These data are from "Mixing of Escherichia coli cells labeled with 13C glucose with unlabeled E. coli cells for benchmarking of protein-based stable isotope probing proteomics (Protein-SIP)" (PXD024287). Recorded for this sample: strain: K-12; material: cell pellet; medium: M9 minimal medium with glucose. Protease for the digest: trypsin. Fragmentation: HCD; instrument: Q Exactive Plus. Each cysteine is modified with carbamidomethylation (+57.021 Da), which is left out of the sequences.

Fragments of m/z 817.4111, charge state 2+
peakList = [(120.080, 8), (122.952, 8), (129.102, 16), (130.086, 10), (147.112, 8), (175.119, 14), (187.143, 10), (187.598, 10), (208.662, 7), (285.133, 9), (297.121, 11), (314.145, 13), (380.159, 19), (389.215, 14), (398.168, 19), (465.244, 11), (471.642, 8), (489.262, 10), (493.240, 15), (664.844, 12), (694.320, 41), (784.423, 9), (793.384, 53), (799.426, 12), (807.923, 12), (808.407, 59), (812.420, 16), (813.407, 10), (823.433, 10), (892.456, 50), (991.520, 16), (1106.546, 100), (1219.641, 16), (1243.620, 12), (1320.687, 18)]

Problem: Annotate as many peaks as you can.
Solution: 1106.546: y11 | 808.407: prec-H2O++ | 793.384: y8 | 892.456: y9 | 694.320: y7 | 398.168: b4-NH3 | 1320.687: y13 | 991.520: y10 | 129.102: y1-H2O | 1219.641: y12 | 389.215: y4 | 314.145: b3 | 297.121: b3-NH3 | 823.433: b8-H2O | 130.086: y1-NH3 | 147.112: y1

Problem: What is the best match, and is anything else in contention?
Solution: QGQTIDVVVSSMGNAK
Assignment confidence: 0.99